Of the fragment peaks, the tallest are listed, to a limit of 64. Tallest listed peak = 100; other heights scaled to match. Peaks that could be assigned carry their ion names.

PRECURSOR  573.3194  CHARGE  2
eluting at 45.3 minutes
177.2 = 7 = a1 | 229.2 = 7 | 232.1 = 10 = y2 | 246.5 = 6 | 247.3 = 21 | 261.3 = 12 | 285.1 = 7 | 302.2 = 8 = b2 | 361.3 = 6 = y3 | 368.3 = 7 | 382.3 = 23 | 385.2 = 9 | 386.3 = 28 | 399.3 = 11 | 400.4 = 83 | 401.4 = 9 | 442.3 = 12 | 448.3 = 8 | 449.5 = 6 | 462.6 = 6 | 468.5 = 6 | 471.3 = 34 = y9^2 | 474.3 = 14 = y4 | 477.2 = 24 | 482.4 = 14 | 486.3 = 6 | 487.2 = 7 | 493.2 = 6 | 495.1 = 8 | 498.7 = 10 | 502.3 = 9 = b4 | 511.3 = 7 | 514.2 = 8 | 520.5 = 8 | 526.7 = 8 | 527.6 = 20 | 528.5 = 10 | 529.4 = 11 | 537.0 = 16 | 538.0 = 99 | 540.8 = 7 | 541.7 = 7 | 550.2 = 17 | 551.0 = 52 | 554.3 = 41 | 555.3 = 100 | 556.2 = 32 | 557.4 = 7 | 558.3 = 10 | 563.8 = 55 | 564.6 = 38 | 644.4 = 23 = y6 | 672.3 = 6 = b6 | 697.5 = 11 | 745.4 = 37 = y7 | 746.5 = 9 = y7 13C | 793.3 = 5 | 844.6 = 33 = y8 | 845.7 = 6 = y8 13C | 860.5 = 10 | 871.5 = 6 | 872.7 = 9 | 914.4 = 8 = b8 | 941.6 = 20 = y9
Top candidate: (cam)-FPVTGLIEGR
Confidence in the match: 0.80

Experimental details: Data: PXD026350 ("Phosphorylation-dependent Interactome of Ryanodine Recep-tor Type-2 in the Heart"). The sample under study is from Mus musculus. Peptides were generated by digestion with trypsin. MS instrument: LTQ Orbitrap Discovery | fragmentation: CID. MS2 resolution: low (0.5 m/z tolerance).